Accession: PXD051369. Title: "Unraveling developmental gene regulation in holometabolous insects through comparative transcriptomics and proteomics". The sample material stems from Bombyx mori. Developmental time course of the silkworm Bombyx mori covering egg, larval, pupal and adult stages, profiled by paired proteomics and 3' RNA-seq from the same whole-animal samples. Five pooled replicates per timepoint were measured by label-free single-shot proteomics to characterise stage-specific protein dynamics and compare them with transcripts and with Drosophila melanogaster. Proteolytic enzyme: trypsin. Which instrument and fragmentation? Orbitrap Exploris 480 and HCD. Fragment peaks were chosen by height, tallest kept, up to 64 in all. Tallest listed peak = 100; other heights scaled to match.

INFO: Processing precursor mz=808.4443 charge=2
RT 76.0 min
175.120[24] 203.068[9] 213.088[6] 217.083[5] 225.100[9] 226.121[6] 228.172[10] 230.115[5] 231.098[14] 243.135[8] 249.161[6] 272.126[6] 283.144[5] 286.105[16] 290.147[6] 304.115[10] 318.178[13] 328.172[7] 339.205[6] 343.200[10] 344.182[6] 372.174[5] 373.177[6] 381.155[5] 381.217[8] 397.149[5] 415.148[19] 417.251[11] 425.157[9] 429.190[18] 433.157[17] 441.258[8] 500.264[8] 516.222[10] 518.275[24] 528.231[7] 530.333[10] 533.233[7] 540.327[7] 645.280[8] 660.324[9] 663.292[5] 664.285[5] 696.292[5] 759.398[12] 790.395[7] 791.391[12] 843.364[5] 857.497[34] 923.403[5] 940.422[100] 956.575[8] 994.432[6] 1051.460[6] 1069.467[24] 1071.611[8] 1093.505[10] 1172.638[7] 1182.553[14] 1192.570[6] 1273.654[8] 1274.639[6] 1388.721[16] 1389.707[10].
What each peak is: y3 +GNK at 318.178 | y4 +V at 417.251 | y5 +L at 530.333 | y8 +PMV at 857.497 | y9 +V at 956.575 | y11 +TD at 1172.638 | y13 +DT at 1388.721 | b2 +VK at 228.172 | b3 +D at 343.200 | b6 +TTD at 660.324 | b7 +V at 759.398
Best match: VKDTTDVPMVLVGNK [confident, 99%]
Modified residues: none; Molecular formula: C70H122N18O23S; Calculated monoisotopic mass: 1614.8651 Da; Backbone bonds with an ion: 8 of 14; Protein: small monomeric GTPase (ras3, Q5KT57); Residues: 103-117; Neutral mass: 1614.874 Da